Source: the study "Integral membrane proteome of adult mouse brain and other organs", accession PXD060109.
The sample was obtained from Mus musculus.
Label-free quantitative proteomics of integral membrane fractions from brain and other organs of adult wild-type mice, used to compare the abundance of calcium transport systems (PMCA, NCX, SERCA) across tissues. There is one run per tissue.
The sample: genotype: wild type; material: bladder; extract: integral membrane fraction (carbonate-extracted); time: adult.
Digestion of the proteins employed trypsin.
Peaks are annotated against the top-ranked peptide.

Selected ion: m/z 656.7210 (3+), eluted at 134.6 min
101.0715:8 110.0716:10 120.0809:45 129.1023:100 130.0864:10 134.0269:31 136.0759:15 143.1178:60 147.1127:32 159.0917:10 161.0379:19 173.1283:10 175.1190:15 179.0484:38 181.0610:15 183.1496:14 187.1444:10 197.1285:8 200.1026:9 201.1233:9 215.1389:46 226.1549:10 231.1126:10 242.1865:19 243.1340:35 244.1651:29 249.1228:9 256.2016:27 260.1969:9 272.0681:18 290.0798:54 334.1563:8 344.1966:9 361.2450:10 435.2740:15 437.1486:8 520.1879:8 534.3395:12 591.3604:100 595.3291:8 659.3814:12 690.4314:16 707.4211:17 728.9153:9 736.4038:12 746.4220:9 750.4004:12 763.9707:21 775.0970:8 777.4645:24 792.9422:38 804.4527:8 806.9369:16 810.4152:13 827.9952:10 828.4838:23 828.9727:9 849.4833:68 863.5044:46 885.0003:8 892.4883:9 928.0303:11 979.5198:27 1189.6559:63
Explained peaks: 147.1127 (y1), 260.1969 (y2), 361.2450 (y3), 707.4211 (y13^2+), 763.9707 (y14^2+), 827.9952 (y15^2+), 863.5044 (y16^2+), 928.0303 (y17^2+), 243.1340 (b2), 804.4527 (b15^2+), 129.1023 (y1-H2O), 130.0864 (y1-NH3), 242.1865 (y2-H2O), 215.1389 (a2), 101.0715 (immonium Q)
Top hit: LEAQLASLRQELAALTLK (very likely, 90%)
Modifications: none
Elemental formula: C87H154N24O27
Mass error: -0.2 ppm
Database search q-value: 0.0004
Protein match: SUN domain-containing protein 2 (Sun2, Q8BJS4)
Species: Mus musculus
Measured neutral mass: 1967.141 Da
Residues whose order the peaks leave open: A6-L15